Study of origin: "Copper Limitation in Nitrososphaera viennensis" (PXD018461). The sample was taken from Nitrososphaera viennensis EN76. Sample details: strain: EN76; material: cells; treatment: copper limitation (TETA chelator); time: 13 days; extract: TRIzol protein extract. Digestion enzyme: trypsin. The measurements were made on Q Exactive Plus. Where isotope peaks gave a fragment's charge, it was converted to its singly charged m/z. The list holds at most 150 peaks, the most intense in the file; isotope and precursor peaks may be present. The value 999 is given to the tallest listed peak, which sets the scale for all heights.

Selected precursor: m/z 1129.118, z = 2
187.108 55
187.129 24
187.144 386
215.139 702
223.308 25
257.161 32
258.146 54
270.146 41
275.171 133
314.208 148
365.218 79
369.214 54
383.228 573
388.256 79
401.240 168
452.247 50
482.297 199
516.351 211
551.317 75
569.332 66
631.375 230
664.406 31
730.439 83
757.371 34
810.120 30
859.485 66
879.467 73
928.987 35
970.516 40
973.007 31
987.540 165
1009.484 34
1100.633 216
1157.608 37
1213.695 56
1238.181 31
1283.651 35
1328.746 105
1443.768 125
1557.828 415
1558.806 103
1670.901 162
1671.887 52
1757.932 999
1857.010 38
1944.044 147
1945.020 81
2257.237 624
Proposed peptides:
1) TIVSVSLNDDILQEVDKLQK (99%)
PTMs: none; Explained intensity: 88%; Bond coverage: 16 of 19; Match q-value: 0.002; Observed mass: 2256.221 Da; Stretches of unproven order: T1-I2, D10-I11, Q19-K20
Fragment annotation:
internal VS	187.108
a2	187.144
b2	215.139
y2-H2O	257.161
y2-NH3	258.146
y2	275.171
b3	314.208
b4-H2O	383.228
y3	388.256
b4	401.240
b5-H2O	482.297
y4	516.351
b6-H2O	569.332
y5	631.375
y6	730.439
y7	859.485
y15^2	879.467
y8-NH3	970.516
y8	987.540
y9	1100.633
b11	1157.608
y11	1328.746
y12	1443.768
y13	1557.828
y14	1670.901
y15	1757.932
y16	1857.010
y17	1944.044
prec	2257.237